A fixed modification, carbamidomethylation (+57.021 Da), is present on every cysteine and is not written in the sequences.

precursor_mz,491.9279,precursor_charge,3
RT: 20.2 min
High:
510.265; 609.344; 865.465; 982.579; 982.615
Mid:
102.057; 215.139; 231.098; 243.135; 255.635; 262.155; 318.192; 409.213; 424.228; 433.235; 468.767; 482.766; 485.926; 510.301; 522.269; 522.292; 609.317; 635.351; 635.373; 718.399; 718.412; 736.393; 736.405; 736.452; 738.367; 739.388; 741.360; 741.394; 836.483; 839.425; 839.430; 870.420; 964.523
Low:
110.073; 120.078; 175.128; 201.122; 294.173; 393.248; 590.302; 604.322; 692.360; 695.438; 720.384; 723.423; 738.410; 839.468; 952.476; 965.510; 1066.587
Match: RHVELTEVTFSR (99%)
Mods: none
Chemical formula: C64H104N20O20
Calculated mass: 1472.7736 Da
Precursor error: -7.9 ppm
Explained intensity: 53%
Bonds covered: 7 of 11
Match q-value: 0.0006
Peaks accounted for: 110.07 immonium H; 120.08 immonium F; 201.12 int(VT); 215.14 int(LT); 231.10 int(TE); 243.14 int(EL); 255.64 y4++; 262.16 y2; 409.21 y3; 424.23 b7-H2O++; 433.24 b7++; 482.77 b8++; 485.93 parent-H2O+++; 510.27 y4; 522.27 b4; 609.34 y5; 635.37 b5; 718.40 b6-H2O; 736.41 b6; 738.37 y6; 839.43 y7; 865.47 b7; 964.52 b8

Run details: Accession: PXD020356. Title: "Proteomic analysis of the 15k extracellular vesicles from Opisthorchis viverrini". The sample originates from Opisthorchis viverrini. The study characterises the proteome of the larger extracellular vesicles (microvesicles pelleting at 15,000 g) released by the liver fluke Opisthorchis viverrini. Vesicles were split into surface-exposed peptides, luminal cargo and membrane-associated proteins, and each fraction was analysed by LC-MS/MS. Conditions of this sample: material: extracellular vesicles pelleting at 15,000 g (microvesicles); extract: EV cargo (luminal) proteins. enzyme=trypsin. Run on TripleTOF 6600.